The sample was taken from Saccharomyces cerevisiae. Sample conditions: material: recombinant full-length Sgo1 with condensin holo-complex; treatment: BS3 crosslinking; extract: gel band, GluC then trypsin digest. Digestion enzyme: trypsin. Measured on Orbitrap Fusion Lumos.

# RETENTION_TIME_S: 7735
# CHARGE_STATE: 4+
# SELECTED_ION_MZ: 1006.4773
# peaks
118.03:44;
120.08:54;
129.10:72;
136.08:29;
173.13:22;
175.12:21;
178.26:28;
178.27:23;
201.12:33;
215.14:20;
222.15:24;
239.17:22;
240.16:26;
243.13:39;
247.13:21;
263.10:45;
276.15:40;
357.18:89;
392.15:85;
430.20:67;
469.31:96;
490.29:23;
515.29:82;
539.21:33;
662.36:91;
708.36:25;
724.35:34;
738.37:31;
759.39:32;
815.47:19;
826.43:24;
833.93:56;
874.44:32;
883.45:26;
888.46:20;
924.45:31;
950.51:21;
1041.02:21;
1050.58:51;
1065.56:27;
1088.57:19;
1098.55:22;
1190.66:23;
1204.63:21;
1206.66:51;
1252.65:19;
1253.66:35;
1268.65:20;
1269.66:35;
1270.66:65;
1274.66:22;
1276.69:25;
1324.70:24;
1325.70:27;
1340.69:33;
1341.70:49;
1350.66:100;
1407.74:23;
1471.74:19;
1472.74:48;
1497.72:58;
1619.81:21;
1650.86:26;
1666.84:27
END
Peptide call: EMYQM(+15.99)ITMGGNAELELVDSLDPFSEGVTFSVM(+15.99)PPKK
Confidence: unlikely, 30%
Alternatives: EMYQMITM(+15.99)GGNAELELVDSLDPFSEGVTFSVM(+15.99)PPKK (unlikely, 20%); EM(+15.99)YQMITMGGNAELELVDSLDPFSEGVTFSVM(+15.99)PPKK (unlikely, 5%); none of these (possible, 45%)
Too few site-determining ions to place the modification firmly.
Identified fragments for the leading candidate:
  120.08 F immonium
  129.10 y1-H2O
  136.08 Y immonium
  469.31 y4
  833.93 y15++
  1050.58 y9
  1098.55 y20++
  1206.66 y11
  1666.84 y15